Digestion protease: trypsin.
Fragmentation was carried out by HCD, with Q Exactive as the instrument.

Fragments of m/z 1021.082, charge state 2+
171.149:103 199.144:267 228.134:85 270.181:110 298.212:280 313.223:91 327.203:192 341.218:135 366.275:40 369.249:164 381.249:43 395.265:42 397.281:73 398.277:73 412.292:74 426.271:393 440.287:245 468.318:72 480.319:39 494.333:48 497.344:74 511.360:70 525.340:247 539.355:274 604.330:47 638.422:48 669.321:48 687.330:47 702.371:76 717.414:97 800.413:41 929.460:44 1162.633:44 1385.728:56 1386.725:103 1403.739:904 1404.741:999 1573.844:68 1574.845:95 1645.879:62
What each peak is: 604.330 = y5 | 717.414 = y6 | 1162.633 = y11 | 1403.739 = y14 | 702.371 = y14^2 | 1573.844 = y16 | 199.144 = b2 | 298.212 = b3 | 397.281 = b4 | 468.318 = b5 | 525.340 = b6 | 638.422 = b7 | 1385.728 = y14-H2O | 171.149 = a2 | 497.344 = a6 | 228.134 = internal VAG | 270.181 = internal VVA | 327.203 = internal VVAG | 341.218 = internal VAGI | 369.249 = internal VVVA | 1404.741 = y14+i | 1574.845 = y16+i
Sequences that fit:
1) VVVVAGIPGSGSTTVLENTLK, probability 90%
Modified residues: none
Chemical formula: C90H157N23O30
Share of listed intensity explained: 70%
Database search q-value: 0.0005
Organism: Methanothermobacter thermautotrophicus
Order not shown by the fragments: P8-S10, G11-V15, E17-K21